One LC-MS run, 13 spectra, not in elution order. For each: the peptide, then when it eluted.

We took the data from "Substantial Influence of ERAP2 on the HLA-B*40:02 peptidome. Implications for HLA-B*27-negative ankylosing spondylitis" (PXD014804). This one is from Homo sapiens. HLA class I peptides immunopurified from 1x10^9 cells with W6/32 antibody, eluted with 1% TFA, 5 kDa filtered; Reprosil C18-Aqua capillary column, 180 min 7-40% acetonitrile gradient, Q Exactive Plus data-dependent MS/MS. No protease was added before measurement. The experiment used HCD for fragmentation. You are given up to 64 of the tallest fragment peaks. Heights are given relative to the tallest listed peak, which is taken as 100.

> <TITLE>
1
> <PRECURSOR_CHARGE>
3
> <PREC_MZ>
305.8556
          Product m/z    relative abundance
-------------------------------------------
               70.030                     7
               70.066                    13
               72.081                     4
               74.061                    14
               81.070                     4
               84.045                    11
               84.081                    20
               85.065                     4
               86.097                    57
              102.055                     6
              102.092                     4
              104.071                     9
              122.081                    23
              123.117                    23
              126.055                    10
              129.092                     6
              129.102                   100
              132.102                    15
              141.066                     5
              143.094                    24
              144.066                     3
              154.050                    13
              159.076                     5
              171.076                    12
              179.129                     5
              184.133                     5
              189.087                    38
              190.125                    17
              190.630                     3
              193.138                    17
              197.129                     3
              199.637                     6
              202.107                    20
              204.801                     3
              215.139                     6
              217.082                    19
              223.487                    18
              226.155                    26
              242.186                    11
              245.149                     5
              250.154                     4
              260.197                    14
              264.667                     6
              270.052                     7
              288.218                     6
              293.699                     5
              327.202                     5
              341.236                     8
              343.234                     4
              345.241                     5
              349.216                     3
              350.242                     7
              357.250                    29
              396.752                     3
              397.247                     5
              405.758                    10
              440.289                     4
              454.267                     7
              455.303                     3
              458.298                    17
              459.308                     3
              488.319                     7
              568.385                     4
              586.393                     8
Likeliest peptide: SELKTPKL (99%)
Marked peaks: 86.10 imm(L/I) | 189.09 a2 | 357.25 y3 | 84.08 imm(K-NH3) | 217.08 b2 | 458.30 y4 | 132.10 y1 | 260.20 y2 | 74.06 imm(T) | 70.07 imm(P) | 84.05 imm(E-H2O) | 242.19 y2-H2O | 405.76 y7-H2O²⁺ | 341.24 y6-H2O²⁺ | 586.39 y5 | 350.24 y6²⁺ | 102.06 imm(E) | 327.20 KTP internal | 179.13 y3²⁺ | 293.70 y5²⁺ | 568.39 y5-H2O | 440.29 y4-H2O | 343.23 LKT internal
Retention time: 43.2 min

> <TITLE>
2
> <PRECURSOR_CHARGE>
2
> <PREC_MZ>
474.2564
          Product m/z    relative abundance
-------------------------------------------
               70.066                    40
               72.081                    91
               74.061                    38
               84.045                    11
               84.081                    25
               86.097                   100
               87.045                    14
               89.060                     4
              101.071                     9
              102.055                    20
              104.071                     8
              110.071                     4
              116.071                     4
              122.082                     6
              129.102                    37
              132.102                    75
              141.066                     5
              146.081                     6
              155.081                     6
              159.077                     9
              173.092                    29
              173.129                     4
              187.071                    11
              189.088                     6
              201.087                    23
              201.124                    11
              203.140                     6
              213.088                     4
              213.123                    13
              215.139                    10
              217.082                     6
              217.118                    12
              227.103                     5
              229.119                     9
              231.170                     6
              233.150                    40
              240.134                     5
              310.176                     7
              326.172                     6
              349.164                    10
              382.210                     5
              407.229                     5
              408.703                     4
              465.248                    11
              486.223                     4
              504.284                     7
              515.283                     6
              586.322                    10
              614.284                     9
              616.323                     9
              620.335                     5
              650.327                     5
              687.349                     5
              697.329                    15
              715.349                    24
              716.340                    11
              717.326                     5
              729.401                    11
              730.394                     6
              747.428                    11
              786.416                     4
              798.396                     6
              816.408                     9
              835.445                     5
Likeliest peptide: AEKASVETL (90%)
Marked peaks: 86.10 imm(L/I) | 72.08 imm(V) | 132.10 y1 | 233.15 y2 | 74.06 imm(T) | 173.09 a2 | 84.08 imm(K-NH3) | 715.35 b7 | 201.09 b2 | 102.06 imm(E) | 84.05 imm(E-H2O) | 201.12 VE-CO internal | 747.43 y7 | 465.25 precursor-H2O²⁺ | 729.40 y7-H2O | 586.32 b6 | 215.14 y2-H2O | 159.08 AS internal | 229.12 VE internal | 816.41 b8 | 798.40 b8-H2O | 730.39 y7-NH3 | 141.07 AS-H2O internal | 382.21 b4-H2O | 408.70 b8²⁺
Retention time: 37.8 min

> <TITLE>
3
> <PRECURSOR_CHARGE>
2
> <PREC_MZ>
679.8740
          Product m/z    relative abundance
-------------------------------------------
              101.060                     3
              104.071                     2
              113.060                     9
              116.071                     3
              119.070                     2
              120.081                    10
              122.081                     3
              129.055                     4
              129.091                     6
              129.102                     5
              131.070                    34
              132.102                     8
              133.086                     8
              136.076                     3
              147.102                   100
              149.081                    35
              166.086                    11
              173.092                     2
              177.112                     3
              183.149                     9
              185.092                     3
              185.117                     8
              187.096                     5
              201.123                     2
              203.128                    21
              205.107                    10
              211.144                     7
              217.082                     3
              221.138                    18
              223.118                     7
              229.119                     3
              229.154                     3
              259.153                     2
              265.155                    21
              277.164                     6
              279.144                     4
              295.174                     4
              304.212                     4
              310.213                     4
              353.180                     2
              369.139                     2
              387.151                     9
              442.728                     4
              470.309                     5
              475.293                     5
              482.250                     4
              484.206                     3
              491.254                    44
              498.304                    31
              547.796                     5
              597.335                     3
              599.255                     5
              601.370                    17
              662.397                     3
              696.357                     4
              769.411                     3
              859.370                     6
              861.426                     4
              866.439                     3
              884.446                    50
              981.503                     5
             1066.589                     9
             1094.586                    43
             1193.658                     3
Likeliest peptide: RELVPSSDPIVF (90%)
Marked peaks: 884.45 b8 | 491.25 b9²⁺ | 1094.59 b10 | 498.30 b4 | 265.16 y2 | 166.09 y1 | 120.08 imm(F) | 387.15 PSSD internal | 1066.59 a10 | 981.50 b9 | 547.80 b10²⁺ | 475.29 y4 | 470.31 a4 | 442.73 b8²⁺ | 310.21 LVP internal | 861.43 y8 | 482.25 b9-H2O²⁺ | 1193.66 b11 | 597.34 b11²⁺ | 769.41 b7 | 866.44 b8-H2O | 484.21 PSSDP internal
Retention time: 83.6 min

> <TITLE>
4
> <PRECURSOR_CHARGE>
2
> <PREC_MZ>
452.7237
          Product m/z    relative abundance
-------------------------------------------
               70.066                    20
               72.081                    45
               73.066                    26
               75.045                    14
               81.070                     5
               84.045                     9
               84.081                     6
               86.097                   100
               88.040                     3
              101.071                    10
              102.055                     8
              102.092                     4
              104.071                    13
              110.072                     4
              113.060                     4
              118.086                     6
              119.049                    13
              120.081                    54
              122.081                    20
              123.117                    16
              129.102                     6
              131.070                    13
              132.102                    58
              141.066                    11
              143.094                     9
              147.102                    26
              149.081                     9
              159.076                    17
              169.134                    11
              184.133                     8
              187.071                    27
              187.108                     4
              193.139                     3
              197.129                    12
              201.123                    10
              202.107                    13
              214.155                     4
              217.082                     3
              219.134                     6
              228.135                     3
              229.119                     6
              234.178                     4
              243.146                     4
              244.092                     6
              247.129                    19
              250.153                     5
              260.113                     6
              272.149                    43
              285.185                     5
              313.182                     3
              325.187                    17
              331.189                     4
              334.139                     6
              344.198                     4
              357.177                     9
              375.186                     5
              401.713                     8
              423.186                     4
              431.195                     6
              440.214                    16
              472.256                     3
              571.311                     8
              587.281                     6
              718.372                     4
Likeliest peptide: GEFPVQDL (99%)
Marked peaks: 86.10 imm(L/I) | 132.10 y1 | 120.08 imm(F) | 72.08 imm(V) | 187.07 b2 | 70.07 imm(P) | 247.13 y2 | 159.08 a2 | 325.19 PVQ internal | 440.21 PVQD internal | 197.13 PV internal | 169.13 PV-CO internal | 101.07 imm(Q) | 84.05 imm(E-H2O) | 357.18 y3-H2O | 571.31 y5 | 102.06 imm(E) | 334.14 b3 | 431.20 b4 | 244.09 QD internal | 229.12 y2-H2O | 375.19 y3 | 718.37 y6 | 344.20 FPV internal | 472.26 FPVQ internal | 228.14 VQ internal | 88.04 imm(D)
Retention time: 81.9 min

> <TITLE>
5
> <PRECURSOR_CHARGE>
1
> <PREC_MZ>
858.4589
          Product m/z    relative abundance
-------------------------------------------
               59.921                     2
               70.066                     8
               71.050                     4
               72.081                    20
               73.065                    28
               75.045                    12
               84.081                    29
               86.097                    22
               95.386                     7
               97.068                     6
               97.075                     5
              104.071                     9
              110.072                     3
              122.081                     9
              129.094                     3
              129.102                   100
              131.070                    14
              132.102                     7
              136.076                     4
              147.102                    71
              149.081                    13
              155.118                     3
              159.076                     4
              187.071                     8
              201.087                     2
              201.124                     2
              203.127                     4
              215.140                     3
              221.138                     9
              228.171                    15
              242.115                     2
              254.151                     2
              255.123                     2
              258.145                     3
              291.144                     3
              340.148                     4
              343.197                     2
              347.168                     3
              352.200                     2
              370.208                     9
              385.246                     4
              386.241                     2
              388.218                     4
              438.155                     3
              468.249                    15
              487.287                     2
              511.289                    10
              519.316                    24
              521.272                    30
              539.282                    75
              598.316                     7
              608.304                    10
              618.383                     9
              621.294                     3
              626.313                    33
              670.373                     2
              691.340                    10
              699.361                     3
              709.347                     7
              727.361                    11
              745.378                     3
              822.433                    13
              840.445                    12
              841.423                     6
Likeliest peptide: [-17.0265]-QEVKASTL (99%)
Marked peaks: 539.28 b5 | 626.31 b6 | 521.27 b5-H2O | 84.08 imm(K-NH3) | 519.32 y5 | 86.10 imm(L/I) | 72.08 imm(V) | 468.25 b4 | 840.45 precursor-H2O | 727.36 b7 | 608.30 b6-H2O | 511.29 a5 | 618.38 y6 | 709.35 b7-H2O | 132.10 y1 | 598.32 a6 | 841.42 precursor-NH3 | 340.15 b3 | 388.22 KAST internal | 215.14 y2-H2O | 386.24 VKAS internal
Retention time: 48.7 min

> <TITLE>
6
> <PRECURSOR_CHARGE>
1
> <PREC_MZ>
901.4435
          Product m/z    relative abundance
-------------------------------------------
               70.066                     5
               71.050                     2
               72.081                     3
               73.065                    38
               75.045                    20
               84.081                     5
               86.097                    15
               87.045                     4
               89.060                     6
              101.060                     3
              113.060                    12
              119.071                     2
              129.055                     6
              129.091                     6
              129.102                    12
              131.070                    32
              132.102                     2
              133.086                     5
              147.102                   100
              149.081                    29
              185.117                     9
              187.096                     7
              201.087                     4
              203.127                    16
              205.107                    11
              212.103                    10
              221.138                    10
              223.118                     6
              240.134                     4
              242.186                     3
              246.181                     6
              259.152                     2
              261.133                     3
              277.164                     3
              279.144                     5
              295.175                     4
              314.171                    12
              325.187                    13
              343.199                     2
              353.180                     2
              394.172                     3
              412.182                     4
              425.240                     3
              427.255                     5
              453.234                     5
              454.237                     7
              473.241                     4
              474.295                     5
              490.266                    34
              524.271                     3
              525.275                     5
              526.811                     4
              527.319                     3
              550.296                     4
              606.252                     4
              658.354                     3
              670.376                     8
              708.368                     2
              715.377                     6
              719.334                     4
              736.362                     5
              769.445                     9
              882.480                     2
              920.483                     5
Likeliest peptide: GEGPAPNLF (99%)
Marked peaks: 490.27 y4 | 86.10 imm(L/I) | 715.38 y7 | 70.07 imm(P) | 736.36 b8 | 606.25 b7-NH3 | 473.24 y4-NH3 | 719.33 b8-NH3 | 412.18 b5 | 658.35 y6 | 394.17 b5-H2O | 708.37 a8
Retention time: 76.9 min

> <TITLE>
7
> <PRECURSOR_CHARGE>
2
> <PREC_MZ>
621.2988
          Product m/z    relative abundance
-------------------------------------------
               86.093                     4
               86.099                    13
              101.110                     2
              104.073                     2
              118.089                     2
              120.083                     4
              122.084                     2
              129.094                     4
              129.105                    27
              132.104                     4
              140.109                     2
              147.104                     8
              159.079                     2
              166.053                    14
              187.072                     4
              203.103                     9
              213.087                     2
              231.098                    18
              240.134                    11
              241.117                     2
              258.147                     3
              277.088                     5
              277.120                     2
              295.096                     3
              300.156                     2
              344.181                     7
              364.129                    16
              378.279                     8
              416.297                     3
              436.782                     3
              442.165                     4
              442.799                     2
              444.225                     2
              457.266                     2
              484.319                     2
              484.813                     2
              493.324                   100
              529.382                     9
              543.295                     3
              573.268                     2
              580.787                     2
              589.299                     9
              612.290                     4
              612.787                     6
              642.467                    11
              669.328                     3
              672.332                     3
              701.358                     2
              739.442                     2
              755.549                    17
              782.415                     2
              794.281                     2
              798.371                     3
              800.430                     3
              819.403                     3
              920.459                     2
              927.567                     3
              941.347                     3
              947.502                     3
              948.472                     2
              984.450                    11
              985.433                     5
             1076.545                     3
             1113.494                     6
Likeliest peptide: KEWEKVFEM[+15.9949] (99%)
Marked peaks: 231.10 y2-CH4SO | 166.05 y1 | 984.45 y7 | 240.13 b2-H2O | 589.30 precursor-CH4SO²⁺ | 612.79 precursor-NH3²⁺ | 1113.49 y8 | 277.09 y2-H2O | 120.08 imm(F) | 442.17 y3 | 612.29 precursor-H2O²⁺ | 1076.55 b8 | 669.33 y5 | 798.37 y6 | 800.43 b6 | 947.50 b7 | 295.10 y2 | 258.15 b2 | 543.30 WEKV internal | 444.23 b3 | 573.27 b4 | 782.42 b6-H2O | 701.36 b5 | 241.12 b2-NH3
Retention time: 58.9 min

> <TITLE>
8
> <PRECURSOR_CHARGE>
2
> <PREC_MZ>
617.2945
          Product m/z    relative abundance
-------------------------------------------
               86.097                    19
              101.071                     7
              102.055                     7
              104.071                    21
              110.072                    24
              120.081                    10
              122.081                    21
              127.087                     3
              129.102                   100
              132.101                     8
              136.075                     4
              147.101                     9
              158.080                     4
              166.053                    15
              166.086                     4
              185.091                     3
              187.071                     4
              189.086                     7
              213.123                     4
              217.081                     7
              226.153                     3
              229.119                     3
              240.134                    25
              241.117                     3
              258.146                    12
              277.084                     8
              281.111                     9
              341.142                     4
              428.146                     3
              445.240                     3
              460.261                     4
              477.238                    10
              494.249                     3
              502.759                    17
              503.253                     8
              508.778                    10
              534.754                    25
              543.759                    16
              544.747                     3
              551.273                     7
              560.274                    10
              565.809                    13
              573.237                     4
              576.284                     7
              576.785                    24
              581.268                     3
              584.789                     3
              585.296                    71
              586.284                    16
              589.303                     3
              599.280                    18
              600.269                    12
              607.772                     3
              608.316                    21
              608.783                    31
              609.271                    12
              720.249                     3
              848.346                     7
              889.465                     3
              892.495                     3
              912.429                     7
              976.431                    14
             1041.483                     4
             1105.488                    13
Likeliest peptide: KEKKYEM[+15.9949]DF (99%)
Marked peaks: 585.30 precursor-CH4SO²⁺ | 608.78 precursor-NH3²⁺ | 240.13 b2-H2O | 534.75 b8²⁺ | 976.43 y7 | 1105.49 y8 | 258.15 b2 | 120.08 imm(F) | 477.24 b7²⁺ | 281.11 y2 | 102.06 imm(E) | 848.35 y6 | 136.08 imm(Y) | 166.09 y1 | 1041.48 y8-CH4SO | 720.25 y5 | 428.15 y3 | 241.12 b2-NH3
Retention time: 28.7 min

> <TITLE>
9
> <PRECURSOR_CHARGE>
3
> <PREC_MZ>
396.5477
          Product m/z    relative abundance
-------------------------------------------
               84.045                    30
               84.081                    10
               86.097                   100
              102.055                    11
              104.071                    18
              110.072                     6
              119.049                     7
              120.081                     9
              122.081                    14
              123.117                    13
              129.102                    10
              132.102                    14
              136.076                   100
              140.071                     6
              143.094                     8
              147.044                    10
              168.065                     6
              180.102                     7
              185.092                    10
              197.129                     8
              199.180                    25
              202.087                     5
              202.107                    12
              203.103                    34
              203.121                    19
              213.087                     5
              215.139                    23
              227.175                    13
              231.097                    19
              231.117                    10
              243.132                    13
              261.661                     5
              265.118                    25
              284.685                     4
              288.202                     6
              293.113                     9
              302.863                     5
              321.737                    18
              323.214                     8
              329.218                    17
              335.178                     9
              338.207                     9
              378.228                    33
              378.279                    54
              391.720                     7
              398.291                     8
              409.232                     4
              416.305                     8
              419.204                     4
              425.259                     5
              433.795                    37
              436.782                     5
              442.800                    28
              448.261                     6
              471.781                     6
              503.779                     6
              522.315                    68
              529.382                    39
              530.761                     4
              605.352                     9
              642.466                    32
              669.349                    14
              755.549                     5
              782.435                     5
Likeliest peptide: YELLM[+15.9949]PHRI (99%)
Marked peaks: 86.10 imm(L/I) | 136.08 imm(Y) | 522.32 y4 | 84.05 imm(E-H2O) | 265.12 a2 | 669.35 y5 | 132.10 y1 | 102.06 imm(E) | 335.18 y5²⁺ | 293.11 b2 | 605.35 y5-CH4SO | 391.72 y6²⁺ | 503.78 y8-H2O²⁺ | 448.26 y7²⁺ | 110.07 imm(H) | 288.20 y2 | 782.44 y6 | 425.26 y3 | 261.66 y4²⁺
Retention time: 58.8 min

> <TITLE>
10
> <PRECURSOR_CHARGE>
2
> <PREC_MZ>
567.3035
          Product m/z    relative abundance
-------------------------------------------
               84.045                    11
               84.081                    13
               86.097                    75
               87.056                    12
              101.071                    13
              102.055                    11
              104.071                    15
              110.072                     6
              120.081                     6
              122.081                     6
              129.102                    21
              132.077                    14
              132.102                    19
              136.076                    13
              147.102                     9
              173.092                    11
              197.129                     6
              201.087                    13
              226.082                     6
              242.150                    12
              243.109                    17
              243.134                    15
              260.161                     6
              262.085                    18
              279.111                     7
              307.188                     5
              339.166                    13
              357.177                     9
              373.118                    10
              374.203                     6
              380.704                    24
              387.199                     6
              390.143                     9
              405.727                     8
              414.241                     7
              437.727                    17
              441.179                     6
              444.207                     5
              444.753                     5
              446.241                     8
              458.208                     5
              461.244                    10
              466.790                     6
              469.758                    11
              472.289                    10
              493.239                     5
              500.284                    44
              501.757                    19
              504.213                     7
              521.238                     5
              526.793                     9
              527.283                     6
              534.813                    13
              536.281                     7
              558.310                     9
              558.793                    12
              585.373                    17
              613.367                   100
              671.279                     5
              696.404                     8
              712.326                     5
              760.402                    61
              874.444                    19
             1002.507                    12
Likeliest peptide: RETIIM[+15.9949]NQI (99%)
Marked peaks: 613.37 b5 | 86.10 imm(L/I) | 760.40 b6 | 500.28 b4 | 380.70 b6²⁺ | 132.10 y1 | 874.44 b7 | 501.76 b8²⁺ | 262.09 M[+15.9949]N internal | 437.73 b7²⁺ | 243.11 NQ internal | 585.37 a5 | 243.13 y2-NH3 | 101.07 imm(Q) | 87.06 imm(N) | 242.15 y2-H2O | 558.79 precursor-NH3²⁺ | 1002.51 b8 | 84.05 imm(E-H2O) | 102.06 imm(E) | 472.29 a4 | 390.14 M[+15.9949]NQ internal | 357.18 y3-NH3 | 696.40 b6-CH4SO | 504.21 y4-NH3 | 374.20 y3 | 260.16 y2 | 387.20 b3 | 493.24 b8-NH3²⁺ | 307.19 b5²⁺ | 521.24 y4
Retention time: 50.7 min

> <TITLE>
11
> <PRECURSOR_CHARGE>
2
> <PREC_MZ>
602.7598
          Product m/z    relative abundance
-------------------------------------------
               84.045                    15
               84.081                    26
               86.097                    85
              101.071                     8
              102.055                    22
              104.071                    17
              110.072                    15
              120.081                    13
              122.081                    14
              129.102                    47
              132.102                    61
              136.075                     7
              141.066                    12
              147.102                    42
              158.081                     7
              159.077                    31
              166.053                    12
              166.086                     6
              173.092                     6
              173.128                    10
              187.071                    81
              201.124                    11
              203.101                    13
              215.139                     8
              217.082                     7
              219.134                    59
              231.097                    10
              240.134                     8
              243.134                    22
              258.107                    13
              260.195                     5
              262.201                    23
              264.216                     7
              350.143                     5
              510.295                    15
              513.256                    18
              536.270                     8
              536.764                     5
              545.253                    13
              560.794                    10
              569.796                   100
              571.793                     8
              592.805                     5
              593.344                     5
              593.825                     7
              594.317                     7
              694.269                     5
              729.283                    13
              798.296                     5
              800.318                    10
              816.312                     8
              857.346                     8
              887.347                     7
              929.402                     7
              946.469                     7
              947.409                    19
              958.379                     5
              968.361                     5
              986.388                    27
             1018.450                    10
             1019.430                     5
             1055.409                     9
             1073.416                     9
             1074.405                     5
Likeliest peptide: GEAPDHSYESL (99%)
Marked peaks: 86.10 imm(L/I) | 187.07 b2 | 132.10 y1 | 219.13 y2 | 159.08 a2 | 986.39 b9 | 102.06 imm(E) | 947.41 y8 | 110.07 imm(H) | 84.05 imm(E-H2O) | 729.28 PDHSYE internal | 258.11 b3 | 201.12 y2-H2O | 1018.45 y9 | 1073.42 b10 | 1055.41 b10-H2O | 857.35 b8 | 136.08 imm(Y) | 217.08 ES internal | 929.40 y8-H2O | 350.14 PDH internal
Retention time: 47.3 min

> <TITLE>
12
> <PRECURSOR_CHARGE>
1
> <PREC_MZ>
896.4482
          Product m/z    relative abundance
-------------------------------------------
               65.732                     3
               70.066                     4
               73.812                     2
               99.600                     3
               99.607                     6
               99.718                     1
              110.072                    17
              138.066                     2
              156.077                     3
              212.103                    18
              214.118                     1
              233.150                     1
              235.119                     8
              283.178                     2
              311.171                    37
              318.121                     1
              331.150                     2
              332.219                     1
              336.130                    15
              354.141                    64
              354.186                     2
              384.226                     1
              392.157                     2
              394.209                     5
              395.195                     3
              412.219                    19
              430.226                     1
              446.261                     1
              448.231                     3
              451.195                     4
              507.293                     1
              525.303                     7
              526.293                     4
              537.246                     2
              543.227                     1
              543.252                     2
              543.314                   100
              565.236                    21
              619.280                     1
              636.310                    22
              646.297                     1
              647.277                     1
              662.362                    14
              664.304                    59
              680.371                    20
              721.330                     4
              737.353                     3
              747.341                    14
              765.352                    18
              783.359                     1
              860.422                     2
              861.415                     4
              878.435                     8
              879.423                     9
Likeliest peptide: SEHPNVTL (99%)
Marked peaks: 543.31 y5 | 354.14 b3 | 664.30 b6 | 311.17 PNV internal | 636.31 a6 | 565.24 b5 | 680.37 y6 | 412.22 PNVT internal | 765.35 b7 | 212.10 PN internal | 110.07 imm(H) | 662.36 y6-H2O | 747.34 b7-H2O | 879.42 precursor-NH3 | 878.44 precursor-H2O | 235.12 HP internal | 525.30 y5-H2O | 451.20 b4 | 70.07 imm(P) | 448.23 HPNV internal | 737.35 a7 | 537.25 a5 | 647.28 b6-NH3 | 332.22 y3 | 214.12 NV internal | 646.30 b6-H2O | 446.26 y4 | 233.15 y2
Retention time: 44.3 min

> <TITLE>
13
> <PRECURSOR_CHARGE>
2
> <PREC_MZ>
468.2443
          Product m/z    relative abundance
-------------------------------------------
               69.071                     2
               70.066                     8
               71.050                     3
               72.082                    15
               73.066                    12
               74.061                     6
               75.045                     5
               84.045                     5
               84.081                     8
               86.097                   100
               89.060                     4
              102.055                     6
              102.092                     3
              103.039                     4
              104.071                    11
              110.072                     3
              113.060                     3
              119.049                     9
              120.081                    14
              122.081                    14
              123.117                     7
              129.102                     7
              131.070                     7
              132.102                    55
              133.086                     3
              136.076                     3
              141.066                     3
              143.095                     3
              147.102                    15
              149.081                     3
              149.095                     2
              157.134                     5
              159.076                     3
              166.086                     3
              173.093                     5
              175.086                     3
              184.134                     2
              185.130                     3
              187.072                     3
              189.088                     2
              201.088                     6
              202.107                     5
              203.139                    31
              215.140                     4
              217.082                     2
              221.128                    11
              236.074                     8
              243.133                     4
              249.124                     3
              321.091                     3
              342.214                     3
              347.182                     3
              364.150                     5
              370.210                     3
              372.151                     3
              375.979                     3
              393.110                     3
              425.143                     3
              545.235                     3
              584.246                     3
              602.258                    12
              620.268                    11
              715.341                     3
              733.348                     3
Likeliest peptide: TFDAGAGIAL (98%)
Marked peaks: 86.10 imm(L/I) | 132.10 y1 | 203.14 y2 | 120.08 imm(F) | 602.26 b7-H2O | 221.13 a2 | 620.27 b7 | 74.06 a1 | 364.15 b3 | 249.12 b2 | 715.34 b8-H2O | 733.35 b8 | 159.08 DA-CO internal | 187.07 DA internal | 185.13 y2-H2O | 545.24 b6-H2O
Retention time: 82.7 min